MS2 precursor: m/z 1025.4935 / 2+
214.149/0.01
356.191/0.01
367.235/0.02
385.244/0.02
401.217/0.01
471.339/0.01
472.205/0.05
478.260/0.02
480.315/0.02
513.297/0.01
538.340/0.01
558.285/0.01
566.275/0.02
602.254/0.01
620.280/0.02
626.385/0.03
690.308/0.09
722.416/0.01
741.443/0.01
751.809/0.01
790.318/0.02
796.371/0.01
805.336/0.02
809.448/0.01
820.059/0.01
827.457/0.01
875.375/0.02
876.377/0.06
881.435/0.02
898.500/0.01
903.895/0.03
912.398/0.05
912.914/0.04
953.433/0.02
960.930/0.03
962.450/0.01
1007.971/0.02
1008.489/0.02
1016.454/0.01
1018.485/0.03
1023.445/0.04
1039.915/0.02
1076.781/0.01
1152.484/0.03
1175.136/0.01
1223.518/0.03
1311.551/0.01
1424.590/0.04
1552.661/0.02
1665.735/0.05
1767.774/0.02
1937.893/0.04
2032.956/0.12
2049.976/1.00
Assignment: IIGTLQNSAEFADAFHC(+57.02)R (secure, 99%)
PTMs: carbamidomethylation on C17 | Theoretical neutral mass: 2048.9738 Da | Matched intensity: 74% | Cleavages seen: 11 of 17 | Protein match: Neprilysin (Mme, Q61391) | Protein positions: 719-736
Explained peaks: int(LQN) at 356.191, b4-H2O at 367.235, b4 at 385.244, y3 at 472.205, b5-H2O at 480.315, y4-NH3 at 602.254, b6 at 626.385, y5 at 690.308, b7-H2O at 722.416, y6 at 805.336, b8-H2O at 809.448, b8 at 827.457, y15-NH3^2 at 875.375, y7 at 876.377, b9 at 898.500, y16-NH3^2 at 903.895, y16^2 at 912.398, y8 at 1023.445, y9 at 1152.484, y10 at 1223.518, y12 at 1424.590, y13 at 1552.661, y14 at 1665.735, precursor at 2049.976

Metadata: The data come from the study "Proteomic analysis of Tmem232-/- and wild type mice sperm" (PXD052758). Source organism: Mus musculus. The sample: material: sperm from caudal epididymis; time: 8 weeks old; multiplexed genotypes: Tmem232 knockout and wild type. Proteins were subjected to digestion with trypsin. The data come from timsTOF Pro. The software merged each recognised isotope cluster into one peak at charge 1.